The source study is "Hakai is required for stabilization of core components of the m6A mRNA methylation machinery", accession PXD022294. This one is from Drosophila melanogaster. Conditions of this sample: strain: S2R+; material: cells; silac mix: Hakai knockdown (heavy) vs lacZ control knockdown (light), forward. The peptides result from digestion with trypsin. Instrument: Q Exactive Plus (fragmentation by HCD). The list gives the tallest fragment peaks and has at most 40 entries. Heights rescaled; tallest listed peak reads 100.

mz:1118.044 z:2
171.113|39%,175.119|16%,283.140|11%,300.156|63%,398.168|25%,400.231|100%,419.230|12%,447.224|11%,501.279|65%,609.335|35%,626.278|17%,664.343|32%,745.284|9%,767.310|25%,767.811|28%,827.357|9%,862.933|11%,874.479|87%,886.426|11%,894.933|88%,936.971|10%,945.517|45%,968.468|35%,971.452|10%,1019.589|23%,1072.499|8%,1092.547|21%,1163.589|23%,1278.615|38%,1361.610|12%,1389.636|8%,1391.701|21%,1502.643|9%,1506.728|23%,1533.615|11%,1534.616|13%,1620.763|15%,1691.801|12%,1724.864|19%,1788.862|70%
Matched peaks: 175.12 (y1+); 400.23 (y3+); 501.28 (y4+); 664.34 (y5+); 874.48 (y7+); 945.52 (y8+); 1092.55 (y9+); 1163.59 (y10+); 1278.62 (y11+); 1391.70 (y12+); 1506.73 (y13+); 1620.76 (y14+); 1691.80 (y15+); 1788.86 (y16+); 894.93 (y16++); 968.47 (y17++); 171.11 (b2+); 300.16 (b3+); 447.22 (b4+); 1072.50 (b10+); 1361.61 (b13+); 1724.86 (y16-CH4SO+); 862.93 (y16-CH4SO++); 886.43 (y16-NH3++); 827.36 (b8-NH3+); 419.23 (a4+); 283.14 (internal PAN); 398.17 (internal PAND); 626.28 (internal PANDLD)
Possible identities:
* GIEFPANDLDAM[Oxidation]APIYTPQR - 0.99
Modified residues: oxidation on M12 | Chemical formula: C99H151N25O32S | Matched intensity: 84% | Bond coverage: 16 of 19 | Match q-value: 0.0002 | Taxon: Drosophila melanogaster | Measured neutral mass: 2234.073 Da | Residues the ladder does not order: G1-I2, P14-I15, P18-Q19